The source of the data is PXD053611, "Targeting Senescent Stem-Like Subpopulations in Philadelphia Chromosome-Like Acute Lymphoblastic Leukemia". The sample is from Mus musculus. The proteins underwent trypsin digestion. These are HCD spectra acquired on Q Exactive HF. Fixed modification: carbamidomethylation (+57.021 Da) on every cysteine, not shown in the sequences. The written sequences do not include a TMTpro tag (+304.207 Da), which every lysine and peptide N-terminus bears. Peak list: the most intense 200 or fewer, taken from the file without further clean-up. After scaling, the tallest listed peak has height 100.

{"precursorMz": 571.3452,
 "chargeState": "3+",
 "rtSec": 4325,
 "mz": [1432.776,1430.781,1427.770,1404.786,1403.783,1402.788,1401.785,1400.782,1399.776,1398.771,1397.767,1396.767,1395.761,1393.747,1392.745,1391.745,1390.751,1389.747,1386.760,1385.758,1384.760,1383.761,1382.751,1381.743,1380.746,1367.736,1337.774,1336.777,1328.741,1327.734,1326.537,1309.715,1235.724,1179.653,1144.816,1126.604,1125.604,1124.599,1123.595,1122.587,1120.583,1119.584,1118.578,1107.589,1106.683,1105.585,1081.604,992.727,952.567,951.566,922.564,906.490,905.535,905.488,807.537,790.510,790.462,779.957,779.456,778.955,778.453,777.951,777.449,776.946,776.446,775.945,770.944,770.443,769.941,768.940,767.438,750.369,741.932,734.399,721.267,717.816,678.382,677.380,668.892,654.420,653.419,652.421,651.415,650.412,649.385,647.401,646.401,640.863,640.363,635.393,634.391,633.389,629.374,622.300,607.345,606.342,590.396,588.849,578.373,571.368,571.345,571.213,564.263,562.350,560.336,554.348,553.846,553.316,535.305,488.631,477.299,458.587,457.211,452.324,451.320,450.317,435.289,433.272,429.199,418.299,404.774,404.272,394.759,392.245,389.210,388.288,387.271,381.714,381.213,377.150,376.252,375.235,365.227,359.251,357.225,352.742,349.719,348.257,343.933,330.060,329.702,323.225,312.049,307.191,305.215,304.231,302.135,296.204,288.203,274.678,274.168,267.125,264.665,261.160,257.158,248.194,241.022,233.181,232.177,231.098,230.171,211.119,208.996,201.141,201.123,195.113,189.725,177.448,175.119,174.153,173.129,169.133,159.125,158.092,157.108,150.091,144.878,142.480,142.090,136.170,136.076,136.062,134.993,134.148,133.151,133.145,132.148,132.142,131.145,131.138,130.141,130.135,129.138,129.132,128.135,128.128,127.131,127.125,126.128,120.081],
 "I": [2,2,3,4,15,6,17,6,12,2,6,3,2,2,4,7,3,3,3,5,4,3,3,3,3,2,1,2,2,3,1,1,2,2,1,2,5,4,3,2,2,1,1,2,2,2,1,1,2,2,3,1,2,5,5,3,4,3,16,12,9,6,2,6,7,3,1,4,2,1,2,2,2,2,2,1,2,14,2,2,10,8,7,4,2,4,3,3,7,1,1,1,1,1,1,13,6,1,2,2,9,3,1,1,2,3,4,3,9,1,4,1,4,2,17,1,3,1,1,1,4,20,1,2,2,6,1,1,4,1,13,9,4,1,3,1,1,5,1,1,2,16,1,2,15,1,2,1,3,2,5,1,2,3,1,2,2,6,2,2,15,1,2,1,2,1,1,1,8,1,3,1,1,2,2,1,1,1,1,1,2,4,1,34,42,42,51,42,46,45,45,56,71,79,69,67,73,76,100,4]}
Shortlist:
1. ATEAIDSLRK - secure
Chemical formula: C62[13C]14H132N16[15N]4O23; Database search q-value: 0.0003; Protein: F-box only protein 28 (Fbxo28, Q8BIG4); Organism: Mus musculus; Neutral mass: 1711.014 Da; Residues the ladder does not order: S7-R9
Peak annotations: 451.32 y1; 807.54 y4; 404.27 y4(2+); 922.56 y5; 1106.68 y7; 553.85 y7(2+); 1235.72 y8; 1336.78 y9; 668.89 y9(2+); 376.25 b1; 477.30 b2; 606.34 b3; 677.38 b4; 790.46 b5; 905.49 b6; 590.40 y2-17; 790.51 y4-17; 905.54 y5-17; 348.26 a1; 649.39 a4; 571.35 p(3+); 302.14 internal TEA; 357.23 internal SLR; 429.20 internal EAID; 305.22 whole tag; 126.13 tag reporter; 127.13 tag reporter; 127.13 tag reporter; 128.13 tag reporter; 128.14 tag reporter; 129.13 tag reporter; 129.14 tag reporter; 130.14 tag reporter; 130.14 tag reporter; 131.14 tag reporter; 131.15 tag reporter; 132.14 tag reporter; 132.15 tag reporter; 133.15 tag reporter; 133.15 tag reporter; 134.15 tag reporter; 404.77 y4(2+) M+1; 452.32 y1 M+1; 554.35 y7(2+) M+1; 607.35 b3 M+1; 678.38 b4 M+1; 906.49 b6 M+1; 1337.77 y9 M+1